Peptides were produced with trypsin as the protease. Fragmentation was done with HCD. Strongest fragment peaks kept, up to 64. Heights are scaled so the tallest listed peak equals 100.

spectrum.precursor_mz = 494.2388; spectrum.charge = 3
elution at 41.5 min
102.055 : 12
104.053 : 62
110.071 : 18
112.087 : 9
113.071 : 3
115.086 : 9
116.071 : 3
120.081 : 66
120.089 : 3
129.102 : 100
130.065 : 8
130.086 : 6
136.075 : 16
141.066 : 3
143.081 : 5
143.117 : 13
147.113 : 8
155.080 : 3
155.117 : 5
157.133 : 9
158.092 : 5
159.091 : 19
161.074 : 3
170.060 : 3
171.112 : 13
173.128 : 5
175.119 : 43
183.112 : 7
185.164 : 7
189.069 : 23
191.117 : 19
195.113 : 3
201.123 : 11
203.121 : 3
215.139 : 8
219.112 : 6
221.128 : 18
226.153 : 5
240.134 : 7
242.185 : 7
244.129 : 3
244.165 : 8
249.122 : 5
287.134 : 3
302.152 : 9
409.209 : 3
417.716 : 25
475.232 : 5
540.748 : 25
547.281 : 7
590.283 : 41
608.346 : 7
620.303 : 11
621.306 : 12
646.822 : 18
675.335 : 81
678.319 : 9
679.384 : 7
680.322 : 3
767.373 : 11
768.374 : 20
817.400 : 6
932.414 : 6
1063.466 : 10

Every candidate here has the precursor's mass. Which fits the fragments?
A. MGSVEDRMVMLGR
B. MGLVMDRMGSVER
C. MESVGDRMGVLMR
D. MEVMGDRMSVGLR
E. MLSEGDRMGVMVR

B
Matched b and y ions stand at 4 for A, 11 for B, 2 for C, 2 for D and 3 for E.

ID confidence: very high, 99%
Fragment assignments:
175.119,y1+
547.281,y5+
678.319,y6+
417.716,y7++
475.232,y8++
540.748,y9++
590.283,y10++
646.822,y11++
675.335,y12++
189.069,b2+
302.152,b3+
158.092,y1-NH3+
287.134,y2-NH3+
817.400,y7-NH3+
932.414,y8-NH3+
1063.466,y9-NH3+
161.074,a2+
143.117,GL-CO internal
171.112,GL internal
244.129,GSV internal
102.055,immonium E
104.053,immonium M
112.087,immonium R-NH3